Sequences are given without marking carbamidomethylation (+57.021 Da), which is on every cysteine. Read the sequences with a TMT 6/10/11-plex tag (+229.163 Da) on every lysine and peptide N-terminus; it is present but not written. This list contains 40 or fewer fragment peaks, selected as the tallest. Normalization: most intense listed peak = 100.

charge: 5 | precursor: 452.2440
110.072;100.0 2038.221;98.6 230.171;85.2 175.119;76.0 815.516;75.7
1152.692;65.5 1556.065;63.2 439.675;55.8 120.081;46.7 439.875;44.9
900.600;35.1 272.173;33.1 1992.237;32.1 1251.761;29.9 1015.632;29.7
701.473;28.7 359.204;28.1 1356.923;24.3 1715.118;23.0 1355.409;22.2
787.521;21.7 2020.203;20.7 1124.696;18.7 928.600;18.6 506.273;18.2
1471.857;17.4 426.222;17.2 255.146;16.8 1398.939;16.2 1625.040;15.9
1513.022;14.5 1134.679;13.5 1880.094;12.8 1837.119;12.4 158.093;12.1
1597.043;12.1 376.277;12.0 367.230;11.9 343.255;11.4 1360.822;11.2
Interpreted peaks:
110.072 imm(H)
120.081 imm(F)
158.093 y1-NH3+
175.119 y1+
230.171 intact tag
255.146 y2-NH3+
272.173 y2+
359.204 y3+
506.273 y4+
701.473 b2+
787.521 a3+
815.516 b3+
900.600 a4+
928.600 b4+
1015.632 b5+
1124.696 a6+
1134.679 b6-H2O+
1152.692 b6+
1251.761 b7+
1471.857 b9-H2O+
Interpretation: NKNISHVHTM(+15.99)DFSPR 0.99
Modified residues: oxidation on M10 | Share of listed intensity explained: 59% | Bonds covered: 10 of 14 | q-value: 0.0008 | Source protein: U3 small nucleolar RNA-associated protein 18 homolog (UTP18, Q9Y5J1) | Location: 518-532 | Protein's organism: Homo sapiens | Measured neutral mass: 2256.184 Da

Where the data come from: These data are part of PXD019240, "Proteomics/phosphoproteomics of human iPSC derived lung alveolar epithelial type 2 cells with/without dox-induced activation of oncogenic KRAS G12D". The analysed material came from Homo sapiens. Experimental condition: strain: iPSC line with NKX2-1 GFP and SFTPC tdTomato reporters; material: iPSC-derived alveolar epithelial type 2 cells; genotype: doxycycline-inducible KRAS G12D in AAVS1; extract: whole proteome; tmt mix: doxycycline vs vehicle. Digestion protease: trypsin. Analysis was carried out on Q Exactive HF-X. The peak lists were processed by MaxQuant, which moves fragments of known charge to their 1+ m/z.